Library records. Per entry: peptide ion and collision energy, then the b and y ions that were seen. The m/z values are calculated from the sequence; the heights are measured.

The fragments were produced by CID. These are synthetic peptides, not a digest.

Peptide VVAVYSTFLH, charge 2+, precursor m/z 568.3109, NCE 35
937.478[100] "y8"; 767.372[96] "y6"; 604.309[32] "y5"; 369.250[27] "b4"; 270.181[26] "b3"
199.144[22] "b2"; 866.441[22] "y7"; 532.313[18] "b5"; 867.461[11] "b8"; 517.277[10] "y4"
416.229[9] "y3"; 469.243[8] "y8(2+)"; 433.724[7] "y7(2+)"; 619.345[4] "b6"; 720.393[3] "b7"
269.161[2] "y2"; 518.777[2] "y9(2+)"; 980.545[2] "b9"; 1036.546[1] "y9"

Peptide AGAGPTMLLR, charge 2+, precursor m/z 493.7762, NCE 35
730.428[100] "y6"; 365.718[65] "y6(2+)"; 429.747[62] "y8(2+)"; 787.449[60] "y7"; 394.228[44] "y7(2+)"
458.258[40] "y9(2+)"; 401.287[38] "y3"; 257.124[29] "b4"; 288.203[24] "y2"; 532.328[17] "y4"
175.119[14] "y1"; 699.349[14] "b8"; 812.433[14] "b9"; 200.103[13] "b3"; 633.375[11] "y5"
455.225[10] "b6"; 586.265[9] "b7"; 858.487[8] "y8"; 354.177[5] "b5"; 317.191[2] "y5(2+)"
915.508[1] "y9"

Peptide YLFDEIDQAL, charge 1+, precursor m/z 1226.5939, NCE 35
1095.499[100] "b9"; 1024.462[35] "b8"; 896.404[19] "b7"; 781.377[15] "b6"; 539.250[7] "b4"
668.293[7] "b5"; 950.447[4] "y8"; 559.309[2] "y5"; 688.351[1] "y6"; 803.378[1] "y7"

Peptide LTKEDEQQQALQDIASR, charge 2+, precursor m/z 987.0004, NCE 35
879.935[100] "y15(2+)"; 873.479[83] "y8"; 802.442[74] "y7"; 689.358[63] "y6"; 446.272[57] "y4"
1527.729[54] "b13"; 1386.697[51] "y12"; 1257.655[50] "y11"; 1129.596[49] "y10"; 1001.537[46] "y9"
1501.724[44] "y13"; 561.299[40] "y5"; 1284.643[39] "b11"; 1630.767[34] "y14"; 1412.702[29] "b12"
1100.522[28] "b9"; 587.304[26] "b5"; 1171.559[26] "b10"; 930.458[25] "y16(2+)"; 1640.813[25] "b14"
333.188[23] "y3"; 716.346[19] "b6"; 844.405[18] "b7"; 972.463[15] "b8"; 472.277[14] "b4"
1711.850[14] "b15"; 1798.882[9] "b16"; 856.429[4] "b15(2+)"; 343.234[3] "b3"; 764.368[2] "b13(2+)"
501.272[1] "y9(2+)"; 629.331[1] "y11(2+)"; 1758.862[1] "y15"

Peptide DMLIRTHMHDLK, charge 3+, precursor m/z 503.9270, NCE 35
625.792[100] "b10(2+)"; 260.197[20] "y2"; 632.353[17] "y10(2+)"; 575.811[11] "y9(2+)"; 568.279[5] "b9(2+)"
682.334[4] "b11(2+)"; 247.075[3] "b2"; 519.269[2] "y8(2+)"; 360.159[1] "b3"; 434.229[1] "b7(2+)"
643.323[1] "y5"; 867.451[1] "b7"; 998.491[1] "b8"

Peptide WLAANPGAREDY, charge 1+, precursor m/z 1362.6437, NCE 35
1181.570[100] "b11"; 807.363[7] "y7"; 1066.543[6] "b10"; 937.500[5] "b9"; 1063.480[3] "y10"
921.406[2] "y8"; 992.443[2] "y9"

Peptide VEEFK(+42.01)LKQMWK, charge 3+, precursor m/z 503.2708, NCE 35
640.347[100] "y9(2+)"; 704.868[69] "y10(2+)"; 575.826[18] "y8(2+)"; 229.118[14] "b2"; 592.291[3] "y4"
358.161[2] "b3"; 458.761[2] "b7(2+)"; 464.233[2] "y3"; 788.419[2] "b6"

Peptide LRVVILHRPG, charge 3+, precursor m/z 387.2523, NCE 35
466.252[100] "y4"; 581.413[76] "b5"; 468.329[44] "b4"; 233.630[41] "y4(2+)"; 579.336[33] "y5"
290.172[28] "y5(2+)"; 329.193[23] "y3"; 694.497[19] "b6"; 494.332[11] "b8(2+)"; 416.282[8] "b7(2+)"
173.092[6] "y2"; 346.714[6] "y6(2+)"; 369.261[5] "b3"; 291.210[4] "b5(2+)"; 234.668[3] "b4(2+)"
347.752[3] "b6(2+)"; 445.782[3] "y8(2+)"; 692.420[3] "y6"; 270.192[2] "b2"

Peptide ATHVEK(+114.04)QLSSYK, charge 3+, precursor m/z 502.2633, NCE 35
484.240[100] "y4"; 597.324[43] "y5"; 598.307[32] "b10(2+)"; 454.733[26] "b7(2+)"; 666.849[23] "y10(2+)"
390.704[19] "b6(2+)"; 538.262[19] "b5"; 725.383[13] "y6"; 310.151[12] "b3"; 397.208[11] "y3"
409.219[9] "b4"; 511.275[8] "b8(2+)"; 554.791[8] "b9(2+)"; 548.785[4] "y8(2+)"; 679.839[4] "b11(2+)"
363.195[3] "y6(2+)"; 717.373[3] "y11(2+)"; 780.400[3] "b6"; 173.092[2] "b2"; 908.458[2] "b7"
299.166[1] "y5(2+)"

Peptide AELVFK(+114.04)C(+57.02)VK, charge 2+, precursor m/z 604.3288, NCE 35
795.418[100] "y5"; 504.289[57] "y7(2+)"; 894.487[39] "y6"; 314.171[33] "b3"; 648.350[29] "y4"
406.212[18] "y3"; 1061.545[18] "b8"; 413.239[15] "b4"; 201.087[14] "b2"; 1007.571[14] "y7"
560.308[10] "b5"; 802.446[10] "b6"; 398.213[7] "y5(2+)"; 447.747[7] "y6(2+)"; 568.810[3] "y8(2+)"
962.476[2] "b7"; 246.181[1] "y2"

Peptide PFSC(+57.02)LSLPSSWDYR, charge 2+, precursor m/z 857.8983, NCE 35
910.405[100] "y7"; 1110.521[29] "y9"; 805.391[17] "b7"; 1023.489[16] "y8"; 338.182[10] "y2"
1377.614[10] "b12"; 813.353[9] "y6"; 1470.668[8] "y12"; 605.275[7] "b5"; 692.307[7] "b6"
1223.605[7] "y10"; 726.321[6] "y5"; 639.289[4] "y4"; 1383.636[4] "y11"; 492.191[3] "b4"
735.838[3] "y12(2+)"; 809.372[3] "y13(2+)"; 332.160[2] "b3"; 453.209[2] "y3"; 902.444[1] "b8"
989.476[1] "b9"; 1076.508[1] "b10"; 1540.678[1] "b13"